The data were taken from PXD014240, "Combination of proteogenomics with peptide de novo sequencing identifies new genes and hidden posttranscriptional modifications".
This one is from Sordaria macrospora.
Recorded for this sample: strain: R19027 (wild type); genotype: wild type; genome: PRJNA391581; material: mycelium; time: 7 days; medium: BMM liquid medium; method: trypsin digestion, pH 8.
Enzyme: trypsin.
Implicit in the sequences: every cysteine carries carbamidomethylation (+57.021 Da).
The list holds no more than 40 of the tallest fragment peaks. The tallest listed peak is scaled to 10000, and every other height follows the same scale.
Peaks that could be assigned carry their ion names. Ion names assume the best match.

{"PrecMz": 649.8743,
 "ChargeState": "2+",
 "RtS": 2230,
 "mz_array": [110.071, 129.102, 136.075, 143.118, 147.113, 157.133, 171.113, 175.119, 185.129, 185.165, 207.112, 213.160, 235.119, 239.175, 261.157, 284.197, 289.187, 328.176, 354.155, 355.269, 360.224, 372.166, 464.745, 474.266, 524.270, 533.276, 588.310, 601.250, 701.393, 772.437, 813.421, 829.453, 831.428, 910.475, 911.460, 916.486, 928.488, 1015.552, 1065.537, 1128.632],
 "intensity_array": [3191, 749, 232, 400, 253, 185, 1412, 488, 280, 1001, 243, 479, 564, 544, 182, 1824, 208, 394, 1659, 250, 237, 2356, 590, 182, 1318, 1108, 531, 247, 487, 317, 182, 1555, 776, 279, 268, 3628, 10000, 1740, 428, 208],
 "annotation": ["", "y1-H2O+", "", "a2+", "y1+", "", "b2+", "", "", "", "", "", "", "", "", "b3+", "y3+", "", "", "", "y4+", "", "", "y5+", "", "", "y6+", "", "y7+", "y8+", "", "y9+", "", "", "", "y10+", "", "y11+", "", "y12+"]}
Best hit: VAIVSGALNNAAAK (confidence 99%)
PTMs: none | Formula: C56H99N17O18 | Theoretical neutral mass: 1297.7354 Da | Error: -1.0 ppm | Share of listed intensity explained: 34% | Cleavages seen: 11 of 13 | Protein's organism: Sordaria macrospora | Termini: one end was not made by the enzyme | Order taken from the database: V1-A2